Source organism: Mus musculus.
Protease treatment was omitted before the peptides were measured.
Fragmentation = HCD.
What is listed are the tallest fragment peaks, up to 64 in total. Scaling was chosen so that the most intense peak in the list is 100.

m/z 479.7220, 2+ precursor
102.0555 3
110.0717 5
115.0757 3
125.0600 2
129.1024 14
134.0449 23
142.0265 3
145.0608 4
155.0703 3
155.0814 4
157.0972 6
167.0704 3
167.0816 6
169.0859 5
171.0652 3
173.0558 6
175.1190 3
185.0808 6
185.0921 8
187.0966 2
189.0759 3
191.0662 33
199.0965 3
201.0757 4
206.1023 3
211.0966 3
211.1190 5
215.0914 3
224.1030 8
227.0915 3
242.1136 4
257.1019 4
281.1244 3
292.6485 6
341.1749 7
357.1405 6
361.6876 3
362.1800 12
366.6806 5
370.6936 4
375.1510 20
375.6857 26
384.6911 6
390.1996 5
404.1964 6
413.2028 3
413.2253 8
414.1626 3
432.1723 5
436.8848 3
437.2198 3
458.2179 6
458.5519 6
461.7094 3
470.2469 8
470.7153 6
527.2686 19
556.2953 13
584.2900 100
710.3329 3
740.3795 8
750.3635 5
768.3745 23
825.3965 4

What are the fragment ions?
[(134.0449, "y(1)"), (145.0608, "internal SG"), (155.0814, "internal GP"), (157.0972, "internal PS-CO"), (167.0816, "internal PS-H2O"), (173.0558, "y(2)-H2O"), (185.0921, "internal PS"), (191.0662, "y(2)"), (211.1190, "b(2)-NH3"), (224.1030, "internal GPS-H2O"), (242.1136, "internal GPS"), (292.6485, "b(8) 2+"), (341.1749, "b(9) 2+"), (357.1405, "y(4)-H2O"), (375.1510, "y(4)"), (375.6857, "b(10)-H2O 2+"), (384.6911, "b(10) 2+"), (404.1964, "b(11)-H2O 2+"), (413.2028, "b(11) 2+"), (413.2253, "b(5)"), (414.1626, "y(5)-H2O"), (432.1723, "y(5)"), (470.2469, "b(6)"), (470.7153, "precursor-H2O 2+"), (527.2686, "b(7)"), (556.2953, "a(8)"), (584.2900, "b(8)"), (740.3795, "a(10)"), (750.3635, "b(10)-H2O"), (768.3745, "b(10)"), (825.3965, "b(11)")]

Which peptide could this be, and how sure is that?
1) ARGGAGGGPSGD: very high, 99%